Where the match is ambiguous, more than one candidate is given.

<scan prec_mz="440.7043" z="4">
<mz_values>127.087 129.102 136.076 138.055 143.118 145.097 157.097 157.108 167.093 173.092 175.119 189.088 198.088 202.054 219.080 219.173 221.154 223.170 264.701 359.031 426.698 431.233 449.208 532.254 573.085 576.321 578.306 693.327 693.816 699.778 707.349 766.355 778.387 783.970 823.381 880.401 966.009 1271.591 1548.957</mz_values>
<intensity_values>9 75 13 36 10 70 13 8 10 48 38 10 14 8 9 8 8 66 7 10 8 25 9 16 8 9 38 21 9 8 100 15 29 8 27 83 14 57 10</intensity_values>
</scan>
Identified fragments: 175.119 (y1 +R), 532.254 (y6), 823.381 (y8 +PH[Carbamidomethyl]), 1271.591 (y12), 693.327 (y13²⁺ +N), 157.097 (b2 +GV), 157.108 (y1-H2O), 129.102 (a2), 880.401 (p²⁺)
Top hit: GVAM[Oxidation]NPVDHPH[Carbamidomethyl]GGGEGR (prob. 0.20); else GVAM[Oxidation]NPVDH[Carbamidomethyl]PHGGGEGR (prob. 0.10); else GVAM[Oxidation]NPVD[Carbamidomethyl]HPHGGGEGR (prob. 0.05)

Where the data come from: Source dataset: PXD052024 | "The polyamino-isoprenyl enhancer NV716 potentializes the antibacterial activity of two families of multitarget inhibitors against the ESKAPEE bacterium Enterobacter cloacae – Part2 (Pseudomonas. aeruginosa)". Source species: Pseudomonas aeruginosa BWHPSA046. The sample: strain: PAO1; material: total cell lysate; extract: streptavidin enrichment of desthiobiotin-clicked proteins. Digestion was done with trypsin. Spectrometer: Q Exactive Plus. The software merged each recognised isotope cluster into one peak at charge 1.